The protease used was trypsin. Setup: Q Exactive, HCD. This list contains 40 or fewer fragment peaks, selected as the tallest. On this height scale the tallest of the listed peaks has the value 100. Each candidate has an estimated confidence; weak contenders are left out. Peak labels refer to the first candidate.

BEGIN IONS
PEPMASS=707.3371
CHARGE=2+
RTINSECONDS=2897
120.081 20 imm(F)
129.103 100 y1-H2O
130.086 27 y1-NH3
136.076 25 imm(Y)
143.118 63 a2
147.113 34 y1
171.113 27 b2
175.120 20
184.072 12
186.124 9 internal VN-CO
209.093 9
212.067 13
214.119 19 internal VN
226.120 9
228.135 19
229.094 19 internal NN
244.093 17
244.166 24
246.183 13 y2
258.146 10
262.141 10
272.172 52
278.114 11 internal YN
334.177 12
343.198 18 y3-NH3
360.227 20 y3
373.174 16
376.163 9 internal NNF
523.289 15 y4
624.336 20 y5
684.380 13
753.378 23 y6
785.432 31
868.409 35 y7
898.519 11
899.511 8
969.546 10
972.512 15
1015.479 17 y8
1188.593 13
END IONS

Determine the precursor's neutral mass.
It is 1412.660 Da, since (m/z − 1.00728) × 2 gives that value.

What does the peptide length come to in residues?
Length: 12 residues.

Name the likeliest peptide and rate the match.
AVNNFDETYNVK
Estimated confidence: 0.99

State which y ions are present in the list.
y1, y2, y3, y4, y5, y6, y7 and y8.

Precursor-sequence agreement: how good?
m/z (calc) = 707.3359; error = +1.7 ppm.

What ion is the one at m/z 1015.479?
For m/z 1015.479, the assignment is y8: the last 8 residues (FDETYNVK), charge 1+.